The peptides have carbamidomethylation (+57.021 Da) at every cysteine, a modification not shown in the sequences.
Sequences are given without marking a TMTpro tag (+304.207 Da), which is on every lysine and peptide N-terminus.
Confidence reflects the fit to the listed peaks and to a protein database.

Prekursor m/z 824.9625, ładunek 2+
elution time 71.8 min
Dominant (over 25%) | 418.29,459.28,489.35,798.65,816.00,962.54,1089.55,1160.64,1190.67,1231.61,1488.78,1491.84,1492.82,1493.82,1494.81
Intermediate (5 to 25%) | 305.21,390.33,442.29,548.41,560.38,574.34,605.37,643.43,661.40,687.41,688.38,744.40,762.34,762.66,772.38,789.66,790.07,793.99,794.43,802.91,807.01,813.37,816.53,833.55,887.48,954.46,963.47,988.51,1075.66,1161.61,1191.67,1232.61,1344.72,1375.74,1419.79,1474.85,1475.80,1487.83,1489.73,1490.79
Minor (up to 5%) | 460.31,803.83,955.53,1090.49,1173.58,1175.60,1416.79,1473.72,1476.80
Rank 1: LAATTAELDNAVR
Conf.: 99%
Calculated monoisotopic mass: 1647.9116 Da
Explained intensity: 55%
From protein: CobN component of cobalt chelatase involved in B12 biosynthesis (KY5_6081c, A0A291QHA5)
Organism: Streptomyces formicae
Neutral mass: 1647.910 Da
Annotation:
ion	m/z
a1	390.33
b1	418.29
y4-NH3	442.29
y4	459.28
y4 13C	460.31
b2	489.35
b3	560.38
y5	574.34
b4-H2O	643.43
b4	661.40
y6	687.41
b5-H2O	744.40
b5	762.66
p-H2O^2+	816.00
b6	833.55
y8	887.48
b7	962.54
b7 13C	963.47
y9	988.51
b8	1075.66
y10	1089.55
y10 13C	1090.49
y11	1160.64
y11 13C	1161.61
b9	1190.67
b9 13C	1191.67
y12	1231.61
y12 13C	1232.61
b11	1375.74
b12	1474.85
b12 13C	1475.80

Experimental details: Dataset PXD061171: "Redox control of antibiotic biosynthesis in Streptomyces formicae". Organism: Streptomyces formicae. Conditions of this sample: material: whole-cell biomass; medium: SFM agar; time: 5 days growth. The digestion used trypsin. Setup: Orbitrap Eclipse, CID. The fragment scans are low resolution (about ±0.5 m/z).